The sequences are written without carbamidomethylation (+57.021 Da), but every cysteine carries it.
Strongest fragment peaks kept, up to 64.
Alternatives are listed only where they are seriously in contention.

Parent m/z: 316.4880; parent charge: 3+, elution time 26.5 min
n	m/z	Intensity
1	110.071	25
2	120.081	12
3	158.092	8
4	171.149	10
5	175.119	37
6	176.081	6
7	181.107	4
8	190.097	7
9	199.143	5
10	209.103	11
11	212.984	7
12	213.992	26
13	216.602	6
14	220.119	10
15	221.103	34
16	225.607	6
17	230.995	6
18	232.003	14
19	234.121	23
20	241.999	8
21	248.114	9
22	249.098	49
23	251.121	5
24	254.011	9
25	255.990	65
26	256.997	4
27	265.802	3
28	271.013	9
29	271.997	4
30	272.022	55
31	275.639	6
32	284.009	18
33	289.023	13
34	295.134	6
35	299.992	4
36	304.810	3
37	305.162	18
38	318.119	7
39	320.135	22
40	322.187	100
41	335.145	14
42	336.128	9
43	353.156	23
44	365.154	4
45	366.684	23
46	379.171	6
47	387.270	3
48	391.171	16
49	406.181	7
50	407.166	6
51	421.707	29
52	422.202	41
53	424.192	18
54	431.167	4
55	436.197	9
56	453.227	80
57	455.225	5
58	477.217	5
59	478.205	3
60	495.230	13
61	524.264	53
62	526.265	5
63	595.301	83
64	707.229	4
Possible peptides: {"SQHAAMFR": "very likely"}
Molecular formula: C40H62N14O11S
Intensity explained: 53%
Measured neutral mass: 946.442 Da
Order not fixed by the main ion series: S1-Q2
Interpreted peaks: {"110.071": "imm H", "120.081": "imm F", "158.092": "y1-NH3", "175.119": "y1", "181.107": "int(HA-CO)", "209.103": "int(HA)", "305.162": "y2-NH3", "322.187": "y2", "335.145": "b3-H2O", "336.128": "b3-NH3", "353.156": "b3", "366.684": "y6++", "406.181": "b4-H2O", "407.166": "b4-NH3", "422.202": "y7-NH3++", "424.192": "b4", "436.197": "y3-NH3", "453.227": "y3", "477.217": "b5-H2O", "478.205": "b5-NH3", "495.230": "b5", "524.264": "y4", "595.301": "y5"}

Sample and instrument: Sampled organism(s): Homo sapiens. The digestion used trypsin. These are HCD spectra.